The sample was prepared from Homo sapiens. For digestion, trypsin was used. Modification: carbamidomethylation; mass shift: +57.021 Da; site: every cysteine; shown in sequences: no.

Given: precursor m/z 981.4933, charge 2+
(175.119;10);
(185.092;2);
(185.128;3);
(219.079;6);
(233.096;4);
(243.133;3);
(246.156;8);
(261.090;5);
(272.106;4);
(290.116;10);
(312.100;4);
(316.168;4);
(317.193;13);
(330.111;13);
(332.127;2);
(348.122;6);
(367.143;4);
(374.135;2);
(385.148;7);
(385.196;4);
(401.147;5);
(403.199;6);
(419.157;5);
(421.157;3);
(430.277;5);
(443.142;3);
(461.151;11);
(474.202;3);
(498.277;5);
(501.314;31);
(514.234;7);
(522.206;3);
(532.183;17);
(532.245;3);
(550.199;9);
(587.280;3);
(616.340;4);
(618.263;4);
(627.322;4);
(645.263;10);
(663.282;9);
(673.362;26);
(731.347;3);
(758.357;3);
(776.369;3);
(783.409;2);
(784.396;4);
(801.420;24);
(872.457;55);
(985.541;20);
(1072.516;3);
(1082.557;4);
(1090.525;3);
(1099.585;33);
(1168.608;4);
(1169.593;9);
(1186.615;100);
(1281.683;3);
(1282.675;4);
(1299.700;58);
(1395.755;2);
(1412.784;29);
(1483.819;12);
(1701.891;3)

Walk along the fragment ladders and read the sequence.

The precursor ion (m/z 981.4933, charge 2+) has a neutral mass of 1960.972 Da.

Here is the y series, read from the C-terminus and starting from water plus a proton (19.018):
y1 175.119: +156.101 = R
y2 246.156: +71.037 = A
y3 317.193: +71.037 = A
y4 430.277: +113.084 = L/I
y5 501.314: +71.037 = A
y6 616.340: +115.026 = D
y7 673.362: +57.022 = G
y8 801.420: +128.058 = Q
y9 872.457: +71.037 = A
y10 985.541: +113.084 = L/I
y11 1099.585: +114.044 = N
y12 1186.615: +87.030 = S
y13 1299.700: +113.085 = L/I
y14 1412.784: +113.084 = L/I
y15 1483.819: +71.035 = A
y17 1701.891: +218.072 = possibly A + M(+15.99), or M + S
Intact peptide (MH+) less the final y ion: 260.09 = possibly E + M

The b series is read from the N-terminus and starts from a proton (1.007):
b2 261.090: +260.083 = possibly E + M
b3 348.122: +87.032 = S
b5 550.199: +202.077 = possibly A + M, or D + S, or T + T
b6 663.282: +113.083 = L/I
b7 776.369: +113.087 = L/I
b? 1090.525: +314.156 = possibly K + W, or Q + W

Across the two ladders, b 348.122 to the complement of y 1483.819: 131.05 = M

That gives (260.083 Da)SMALLSNLAQGDALAAR; these steps do not settle the rest. L is written for L/I.

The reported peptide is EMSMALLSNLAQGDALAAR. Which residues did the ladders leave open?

EM weighs 260.083, for the gap of 260.083.
The peptide's calculated mass is 1960.971 Da.

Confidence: high
Fragment ions: y1 (175.119), int AL (185.128), int MS (219.079), a2 (233.096), y2 (246.156), b2 (261.090), int SMA-H2O (272.106), int SMA (290.116), int MAL (316.168), y3 (317.193), b3-H2O (330.111), b3 (348.122), int SMAL (403.199), int MSMA (421.157), y4 (430.277), b4-H2O (461.151), y5 (501.314), a5 (522.206), b5-H2O (532.183), b5 (550.199), y6 (616.340), b6 (663.282), y7 (673.362), b7-H2O (758.357), b7 (776.369), y8-H2O (783.409), y8-NH3 (784.396), y8 (801.420), y9 (872.457), y10 (985.541), b10-H2O (1072.516), y11-NH3 (1082.557), b10 (1090.525), y11 (1099.585), y12-H2O (1168.608), y12-NH3 (1169.593), y12 (1186.615), y13-H2O (1281.683), y13-NH3 (1282.675), y13 (1299.700), y14-NH3 (1395.755), y14 (1412.784), y15 (1483.819), y17 (1701.891)